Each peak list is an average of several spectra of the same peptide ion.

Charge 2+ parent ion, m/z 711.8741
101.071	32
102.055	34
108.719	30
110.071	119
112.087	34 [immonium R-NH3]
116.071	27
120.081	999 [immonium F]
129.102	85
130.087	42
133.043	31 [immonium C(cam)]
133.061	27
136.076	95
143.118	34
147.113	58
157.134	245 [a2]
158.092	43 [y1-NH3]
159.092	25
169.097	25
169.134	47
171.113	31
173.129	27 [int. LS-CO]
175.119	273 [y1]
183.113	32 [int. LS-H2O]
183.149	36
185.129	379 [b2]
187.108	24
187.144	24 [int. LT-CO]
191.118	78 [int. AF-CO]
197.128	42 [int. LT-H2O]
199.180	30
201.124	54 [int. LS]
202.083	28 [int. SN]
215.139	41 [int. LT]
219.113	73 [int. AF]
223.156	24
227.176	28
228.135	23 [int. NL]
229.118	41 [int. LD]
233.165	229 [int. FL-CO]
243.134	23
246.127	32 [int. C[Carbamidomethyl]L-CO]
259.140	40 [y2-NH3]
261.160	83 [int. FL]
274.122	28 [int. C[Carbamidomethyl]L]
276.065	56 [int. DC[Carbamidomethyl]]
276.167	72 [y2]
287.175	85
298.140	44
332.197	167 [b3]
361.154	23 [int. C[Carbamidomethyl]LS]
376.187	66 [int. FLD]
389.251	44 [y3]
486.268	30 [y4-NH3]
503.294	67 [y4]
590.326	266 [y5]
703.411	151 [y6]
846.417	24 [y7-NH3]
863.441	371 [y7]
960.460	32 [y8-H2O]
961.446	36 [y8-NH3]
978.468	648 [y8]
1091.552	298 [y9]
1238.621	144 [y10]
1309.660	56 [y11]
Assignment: LAFLDC[Carbamidomethyl]LSNLTR
P(correct): 0.99
Competing matches: none
Modified residues: carbamidomethylation on C6
Intensity explained: 84%
Protein: Trehalose-6-phosphate synthase (otsA, P31677)
Protein's organism: Escherichia coli
Order not shown by the fragments: none

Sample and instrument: Species of origin: Escherichia coli. The spectra were recorded with HCD fragmentation.